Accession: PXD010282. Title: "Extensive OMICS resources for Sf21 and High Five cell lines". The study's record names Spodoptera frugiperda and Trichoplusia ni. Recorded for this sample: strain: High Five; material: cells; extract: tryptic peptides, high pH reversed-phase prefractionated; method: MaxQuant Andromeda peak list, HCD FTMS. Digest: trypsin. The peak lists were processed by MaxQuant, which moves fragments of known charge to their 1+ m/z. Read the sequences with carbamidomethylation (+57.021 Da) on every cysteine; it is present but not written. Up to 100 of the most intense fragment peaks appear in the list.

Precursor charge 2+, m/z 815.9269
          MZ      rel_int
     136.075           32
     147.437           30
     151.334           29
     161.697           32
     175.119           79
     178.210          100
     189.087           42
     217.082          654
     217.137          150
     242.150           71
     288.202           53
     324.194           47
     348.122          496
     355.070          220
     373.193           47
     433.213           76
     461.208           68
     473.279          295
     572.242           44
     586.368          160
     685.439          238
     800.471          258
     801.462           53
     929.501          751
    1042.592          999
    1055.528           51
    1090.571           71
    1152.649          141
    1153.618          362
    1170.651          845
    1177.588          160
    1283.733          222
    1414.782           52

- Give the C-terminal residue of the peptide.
  It is arginine (R).

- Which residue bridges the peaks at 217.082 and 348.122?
  The residue matching the gap of 131.040 is methionine (M), residue mass 131.040.

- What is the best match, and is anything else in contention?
  SEMIQLEDVLGQLR (99%)

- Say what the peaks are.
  [(1042.592, "y9"), (1170.651, "y10"), (929.501, "y8"), (217.082, "b2"), (348.122, "b3"), (1153.618, "y10-NH3"), (473.279, "y4"), (800.471, "y7"), (685.439, "y6"), (1283.733, "y11"), (586.368, "y5"), (1152.649, "y10-H2O"), (175.119, "y1"), (433.213, "a4"), (242.150, "internal IQ"), (461.208, "b4"), (288.202, "y2"), (1414.782, "y12"), (373.193, "internal MIQ"), (572.242, "b5-NH3"), (189.087, "a2")]

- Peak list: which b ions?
  b2, b3 and b4.

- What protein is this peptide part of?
  E3 ubiquitin protein ligase (LOC113491748, A0A7E5V8V6, Trichoplusia ni), residues 406 to 419.

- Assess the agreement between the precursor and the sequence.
  With a calculated m/z of 815.9271, the error comes to -0.2 ppm.